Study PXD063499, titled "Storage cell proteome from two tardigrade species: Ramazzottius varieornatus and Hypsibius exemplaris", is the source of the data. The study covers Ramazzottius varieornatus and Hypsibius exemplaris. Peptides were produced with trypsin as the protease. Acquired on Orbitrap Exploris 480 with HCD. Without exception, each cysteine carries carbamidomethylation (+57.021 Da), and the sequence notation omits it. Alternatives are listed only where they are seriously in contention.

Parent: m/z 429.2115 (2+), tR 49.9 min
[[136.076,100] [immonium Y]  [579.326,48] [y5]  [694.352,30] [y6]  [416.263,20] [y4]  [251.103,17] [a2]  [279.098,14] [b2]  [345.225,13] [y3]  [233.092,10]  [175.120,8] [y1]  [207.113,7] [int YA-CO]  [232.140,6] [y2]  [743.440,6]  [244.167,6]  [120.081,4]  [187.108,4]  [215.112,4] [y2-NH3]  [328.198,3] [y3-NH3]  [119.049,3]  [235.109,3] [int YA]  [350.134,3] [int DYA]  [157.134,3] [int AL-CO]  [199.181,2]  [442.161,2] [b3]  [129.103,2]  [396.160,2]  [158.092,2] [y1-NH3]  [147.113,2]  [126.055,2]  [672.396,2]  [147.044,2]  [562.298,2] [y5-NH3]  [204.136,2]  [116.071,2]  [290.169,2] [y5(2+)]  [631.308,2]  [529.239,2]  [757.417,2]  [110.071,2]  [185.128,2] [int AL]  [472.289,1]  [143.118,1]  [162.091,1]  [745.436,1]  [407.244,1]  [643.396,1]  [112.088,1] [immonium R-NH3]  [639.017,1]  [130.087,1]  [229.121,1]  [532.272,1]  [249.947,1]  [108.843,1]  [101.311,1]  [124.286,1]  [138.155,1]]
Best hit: YDYALGR
Confidence: confident
Theoretical neutral mass: 856.4079 Da; Explained intensity: 79%; Cleavages seen: 6 of 6; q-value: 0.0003; Residues the ladder does not order: none